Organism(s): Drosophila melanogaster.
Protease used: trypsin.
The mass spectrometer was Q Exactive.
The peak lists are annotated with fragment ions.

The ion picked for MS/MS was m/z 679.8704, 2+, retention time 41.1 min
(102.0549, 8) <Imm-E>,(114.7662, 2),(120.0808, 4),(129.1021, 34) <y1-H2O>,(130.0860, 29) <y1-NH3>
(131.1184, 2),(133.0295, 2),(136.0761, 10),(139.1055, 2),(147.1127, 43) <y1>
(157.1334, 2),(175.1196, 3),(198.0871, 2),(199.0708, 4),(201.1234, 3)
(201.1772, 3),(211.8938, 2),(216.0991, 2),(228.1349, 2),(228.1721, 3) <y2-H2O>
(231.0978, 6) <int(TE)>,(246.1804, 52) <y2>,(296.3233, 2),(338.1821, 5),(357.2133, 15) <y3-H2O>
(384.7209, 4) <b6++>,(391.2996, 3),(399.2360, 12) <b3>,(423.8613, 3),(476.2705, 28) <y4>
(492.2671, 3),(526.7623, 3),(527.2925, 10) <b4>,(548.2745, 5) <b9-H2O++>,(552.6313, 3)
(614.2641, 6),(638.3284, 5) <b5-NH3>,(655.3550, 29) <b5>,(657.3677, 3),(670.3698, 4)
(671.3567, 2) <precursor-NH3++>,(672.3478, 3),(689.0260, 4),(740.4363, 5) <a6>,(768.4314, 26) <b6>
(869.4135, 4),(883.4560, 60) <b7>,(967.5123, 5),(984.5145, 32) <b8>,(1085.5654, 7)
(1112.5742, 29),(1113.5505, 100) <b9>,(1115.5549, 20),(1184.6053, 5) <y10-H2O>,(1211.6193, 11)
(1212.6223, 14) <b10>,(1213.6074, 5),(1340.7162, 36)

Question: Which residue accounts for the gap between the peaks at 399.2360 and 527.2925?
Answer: The two peaks differ by 128.0565; this matches glutamine (Q), residue mass 128.0586.

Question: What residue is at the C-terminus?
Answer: Lysine, i.e. K.

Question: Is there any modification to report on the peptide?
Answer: Yes, it carries deamidation on N7.

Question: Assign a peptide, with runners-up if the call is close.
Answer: RIEQQIN[Deamidated]TEVK
P(correct): 99%
Also possible: none in contention